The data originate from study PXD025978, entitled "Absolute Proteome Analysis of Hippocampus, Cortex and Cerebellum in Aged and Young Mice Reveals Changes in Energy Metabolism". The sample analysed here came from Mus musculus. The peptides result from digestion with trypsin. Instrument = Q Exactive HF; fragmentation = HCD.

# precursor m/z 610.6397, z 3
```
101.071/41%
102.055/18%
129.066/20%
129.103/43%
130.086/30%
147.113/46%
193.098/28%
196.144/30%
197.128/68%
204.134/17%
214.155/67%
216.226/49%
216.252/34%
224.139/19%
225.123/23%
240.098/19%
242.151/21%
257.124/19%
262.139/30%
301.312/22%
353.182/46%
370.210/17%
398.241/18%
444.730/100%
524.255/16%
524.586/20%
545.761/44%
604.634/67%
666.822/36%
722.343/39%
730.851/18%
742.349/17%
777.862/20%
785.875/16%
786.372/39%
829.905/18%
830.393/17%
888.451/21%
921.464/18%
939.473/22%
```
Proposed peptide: QIQQLESN[+0.9840]NRDLQDK
Estimated confidence: very strong, 98%
Mods: deamidation on N8; Formula: C74H124N24O30; Theoretical neutral mass: 1828.8915 Da; Precursor mass error: +3.1 ppm; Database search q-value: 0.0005; Protein match: Rho-associated protein kinase 2 (Rock2, P70336); Protein positions: 591-605; Neutral mass: 1828.897 Da
Labelled peaks: y1 147.11, y2 262.14, y7 888.45, y7^2 444.73, y9^2 545.76, y11^2 666.82, y12^2 730.85, b2 242.15, b3 370.21, y1-H2O 129.10, y1-NH3 130.09, y12-NH3^2 722.34, y13-H2O^2 785.88, y13-NH3^2 786.37, b2-H2O 224.14, b2-NH3 225.12, b3-NH3 353.18, a1 101.07, a2 214.16, prec-H2O^3 604.63, int QQ 257.12, imm(E) 102.06